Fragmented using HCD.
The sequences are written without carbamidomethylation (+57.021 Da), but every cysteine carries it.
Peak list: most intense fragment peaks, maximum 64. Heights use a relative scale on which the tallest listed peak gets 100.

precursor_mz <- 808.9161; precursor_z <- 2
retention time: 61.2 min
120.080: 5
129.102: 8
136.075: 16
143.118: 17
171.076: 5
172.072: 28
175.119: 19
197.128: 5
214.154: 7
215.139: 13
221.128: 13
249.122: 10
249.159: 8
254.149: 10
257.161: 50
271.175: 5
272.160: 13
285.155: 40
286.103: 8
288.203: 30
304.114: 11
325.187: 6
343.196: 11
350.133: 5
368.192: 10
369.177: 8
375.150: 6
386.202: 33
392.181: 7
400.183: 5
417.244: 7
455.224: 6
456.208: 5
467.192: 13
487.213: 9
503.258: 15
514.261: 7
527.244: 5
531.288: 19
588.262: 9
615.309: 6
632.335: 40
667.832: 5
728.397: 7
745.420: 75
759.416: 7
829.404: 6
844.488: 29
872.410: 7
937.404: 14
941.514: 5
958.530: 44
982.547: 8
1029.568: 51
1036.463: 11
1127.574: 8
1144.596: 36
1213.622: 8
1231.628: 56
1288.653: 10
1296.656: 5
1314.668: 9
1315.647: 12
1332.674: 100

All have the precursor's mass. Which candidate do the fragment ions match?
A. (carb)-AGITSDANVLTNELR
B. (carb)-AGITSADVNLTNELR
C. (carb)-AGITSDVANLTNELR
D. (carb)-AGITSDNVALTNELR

A, namely (carb)-AGITSDANVLTNELR. b and y ions matched in the spectrum: 17 for A, 14 for B, 15 for C and 15 for D.

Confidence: 99%
Peak identities: b2 at 172.072; y1 at 175.119; internal-IT-H2O at 197.128; internal-IT at 215.139; internal-GIT-H2O at 254.149; a3 at 257.161; y2-NH3 at 271.175; internal-GIT at 272.160; b3 at 285.155; internal-TSD-H2O at 286.103; y2 at 288.203; internal-TSD at 304.114; b4-H2O at 368.192; internal-TSDA at 375.150; b4 at 386.202; internal-DANV at 400.183; y3 at 417.244; b5-H2O at 455.224; y4-NH3 at 514.261; y4 at 531.288; b6 at 588.262; y5-NH3 at 615.309; y5 at 632.335; y6-NH3 at 728.397; y6 at 745.420; y7 at 844.488; b9 at 872.410; y8 at 958.530; y9 at 1029.568; y10-NH3 at 1127.574; y10 at 1144.596; y11-H2O at 1213.622; y11 at 1231.628; y12-H2O at 1314.668; y12-NH3 at 1315.647; y12 at 1332.674